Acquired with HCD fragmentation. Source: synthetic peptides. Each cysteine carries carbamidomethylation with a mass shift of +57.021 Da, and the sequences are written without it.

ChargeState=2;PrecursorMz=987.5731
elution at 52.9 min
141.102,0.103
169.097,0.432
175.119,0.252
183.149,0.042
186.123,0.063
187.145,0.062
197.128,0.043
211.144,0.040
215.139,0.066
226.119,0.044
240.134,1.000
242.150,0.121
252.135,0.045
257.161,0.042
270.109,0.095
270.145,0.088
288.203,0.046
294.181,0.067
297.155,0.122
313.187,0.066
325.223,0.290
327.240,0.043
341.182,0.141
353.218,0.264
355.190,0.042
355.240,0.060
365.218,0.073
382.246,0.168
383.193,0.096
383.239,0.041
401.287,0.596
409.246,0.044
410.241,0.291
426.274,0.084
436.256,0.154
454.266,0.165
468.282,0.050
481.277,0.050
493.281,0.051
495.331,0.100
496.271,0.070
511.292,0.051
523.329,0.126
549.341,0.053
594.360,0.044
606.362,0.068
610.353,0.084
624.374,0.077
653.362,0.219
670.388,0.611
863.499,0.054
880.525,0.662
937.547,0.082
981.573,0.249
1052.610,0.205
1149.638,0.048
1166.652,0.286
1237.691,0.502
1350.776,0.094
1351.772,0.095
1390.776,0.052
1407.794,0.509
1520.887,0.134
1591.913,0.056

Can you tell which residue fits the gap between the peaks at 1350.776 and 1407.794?
Spacing 57.018 -> glycine (G), residue mass 57.021.

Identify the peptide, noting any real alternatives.
LTPAAIGIANATPIPGDLLR
Assignment confidence: confident, 99%

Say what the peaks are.
PA-CO internal (141.102), PA internal (169.097), y1 (175.119), PI-CO internal (183.149), a2 (187.145), b2-H2O (197.128), PI internal (211.144), b2 (215.139), PAA internal (240.134), AIG internal (242.150), TPA-H2O internal (252.135), PGD internal (270.109), TPA internal (270.145), y2 (288.203), b3-H2O (294.181), AAIG internal (313.187), TPAA internal (341.182), PAAI internal (353.218), b4-H2O (365.218), IPGD internal (383.193), y3 (401.287), TPIP internal (409.246), PAAIG internal (410.241), a5 (426.274), b5-H2O (436.256), b5 (454.266), b6-H2O (549.341), b7-H2O (606.362), b7 (624.374), y6-NH3 (653.362), y6 (670.388), y8-NH3 (863.499), y8 (880.525), y9 (981.573), y10 (1052.610), y11 (1166.652), y12 (1237.691), y13 (1350.776), y13 iso1 (1351.772), y14-NH3 (1390.776), y14 (1407.794), y15 (1520.887), y16 (1591.913)

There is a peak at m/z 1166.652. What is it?
The peak at m/z 1166.652 belongs to y11, i.e. the last 11 residues (NATPIPGDLLR), charge 1+.

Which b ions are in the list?
b2, b5 and b7.

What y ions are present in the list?
y1, y2, y3, y6, y8, y9, y10, y11, y12, y13, y14, y15 and y16.